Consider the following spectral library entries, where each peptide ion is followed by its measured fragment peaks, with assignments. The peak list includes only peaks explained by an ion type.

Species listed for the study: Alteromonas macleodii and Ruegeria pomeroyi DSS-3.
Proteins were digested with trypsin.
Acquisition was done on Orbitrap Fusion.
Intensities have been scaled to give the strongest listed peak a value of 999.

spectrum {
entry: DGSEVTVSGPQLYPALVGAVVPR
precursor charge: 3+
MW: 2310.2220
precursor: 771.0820
Ion m/z, Int., annotation
1141.669, 170, y11
978.610, 999, y10
881.556, 96, y9
810.520, 105, y8
697.437, 279, y7
670.302, 113, b7-H2O
598.367, 544, y6
571.237, 93, b6-H2O
541.344, 94, y5
488.199, 104, b5
389.127, 110, b4
371.119, 160, b4-H2O
339.202, 97, internal-PQL
283.139, 87, internal-GPQ
282.180, 132, internal-PAL
272.172, 193, y2
242.077, 96, b3-H2O
175.119, 307, y1
}
Conf.: 99%